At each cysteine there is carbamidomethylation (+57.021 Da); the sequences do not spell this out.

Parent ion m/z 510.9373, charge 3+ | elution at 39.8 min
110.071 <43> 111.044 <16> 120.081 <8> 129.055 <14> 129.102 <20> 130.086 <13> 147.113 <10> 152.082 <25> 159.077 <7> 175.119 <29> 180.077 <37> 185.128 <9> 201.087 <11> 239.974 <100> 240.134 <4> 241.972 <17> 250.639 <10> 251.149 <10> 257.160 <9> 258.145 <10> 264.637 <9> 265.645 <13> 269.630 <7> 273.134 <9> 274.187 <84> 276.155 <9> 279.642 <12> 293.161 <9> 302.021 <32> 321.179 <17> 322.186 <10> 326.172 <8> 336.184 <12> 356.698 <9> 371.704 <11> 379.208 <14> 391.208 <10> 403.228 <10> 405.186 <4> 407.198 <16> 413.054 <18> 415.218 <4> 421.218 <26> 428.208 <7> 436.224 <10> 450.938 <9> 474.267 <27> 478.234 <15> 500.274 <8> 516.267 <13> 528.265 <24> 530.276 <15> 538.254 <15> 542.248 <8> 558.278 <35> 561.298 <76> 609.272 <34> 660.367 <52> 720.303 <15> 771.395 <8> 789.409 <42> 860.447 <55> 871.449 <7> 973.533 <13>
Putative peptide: (+42.01)-HLQHLAEVSAEVR, firm, 99%
PTMs: acetylation on the N-terminus; Calculated mass: 1529.7950 Da; Mass error: -3.2 ppm; Share of listed intensity explained: 57%; Bond coverage: 12 of 12; Protein match: Outer kinetochore KNL1 complex subunit ZWINT (ZWINT, O95229); Protein positions: 163-175; Observed mass: 1529.790 Da; Residues the ladder does not order: none
Fragment annotation:
  110.071 immonium H
  152.082 a1
  159.077 internal-SA
  175.119 y1
  180.077 b1
  185.128 internal-LA
  201.087 internal-AE
  240.134 internal-VSA-18
  251.149 internal-HL
  257.160 y2-17
  258.145 internal-VSA
  274.187 y2
  279.642 b4^2
  293.161 b2
  322.186 internal-HLA
  336.184 b5^2
  371.704 b6^2
  379.208 internal-LQH
  403.228 y3
  421.218 b3
  436.224 b7^2
  474.267 y4
  558.278 b4
  561.298 y5
  660.367 y6
  771.395 y7-18
  789.409 y7
  860.447 y8
  871.449 b7
  973.533 y9

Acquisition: Sample: Homo sapiens. Digestion protease: trypsin. Fragmentation | HCD.